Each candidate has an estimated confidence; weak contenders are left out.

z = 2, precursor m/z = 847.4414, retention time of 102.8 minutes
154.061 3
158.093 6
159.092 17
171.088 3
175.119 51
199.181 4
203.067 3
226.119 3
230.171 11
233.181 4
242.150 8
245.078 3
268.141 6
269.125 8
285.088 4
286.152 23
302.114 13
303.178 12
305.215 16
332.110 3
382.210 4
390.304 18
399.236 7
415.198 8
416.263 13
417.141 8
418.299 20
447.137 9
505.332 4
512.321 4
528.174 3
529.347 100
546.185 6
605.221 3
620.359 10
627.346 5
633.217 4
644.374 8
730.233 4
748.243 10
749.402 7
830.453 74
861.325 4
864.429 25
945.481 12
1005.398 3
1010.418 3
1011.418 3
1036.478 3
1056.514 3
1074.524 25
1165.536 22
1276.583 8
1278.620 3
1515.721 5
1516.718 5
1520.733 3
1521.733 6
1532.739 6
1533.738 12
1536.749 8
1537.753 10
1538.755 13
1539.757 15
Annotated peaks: 175.119 is y1, 303.178 is y2, 416.263 is y3, 529.347 is y4, 644.374 is y5, 830.453 is y6, 945.481 is y7, 1074.524 is y8, 1276.583 is y10, 418.299 is b1, 505.332 is b2, 620.359 is b3, 749.402 is b4, 864.429 is b5, 1165.536 is b7, 1278.620 is b8, 158.093 is y1-NH3, 286.152 is y2-NH3, 399.236 is y3-NH3, 512.321 is y4-NH3, 627.346 is y5-NH3, 1056.514 is y8-H2O, 390.304 is a1, 203.067 is int(SD), 242.150 is int(IQ), 245.078 is int(DE), 302.114 is int(DW), 332.110 is int(SDE), 415.198 is int(WDI), 417.141 is int(DWD), 447.137 is int(SDED), 546.185 is int(DEDW), 159.092 is imm(W), 305.215 is intact tag
First choice: [+304.2071]-ISDEDWDIIQR
Confidence in the match: 99%
Modified residues: a TMTpro tag on the N-terminus | Formula: C68[13C]7H117N17[15N]2O25 | Precursor mass error: +2.3 ppm | Intensity explained: 76% | Backbone bonds with an ion: 10 of 10 | Taxon: Rattus norvegicus

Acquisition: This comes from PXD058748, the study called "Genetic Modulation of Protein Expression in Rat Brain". The sample originates from Rattus norvegicus. The sample: material: whole brain. Proteolysis was carried out with trypsin. Acquisition details: instrument Orbitrap Fusion, fragmentation HCD.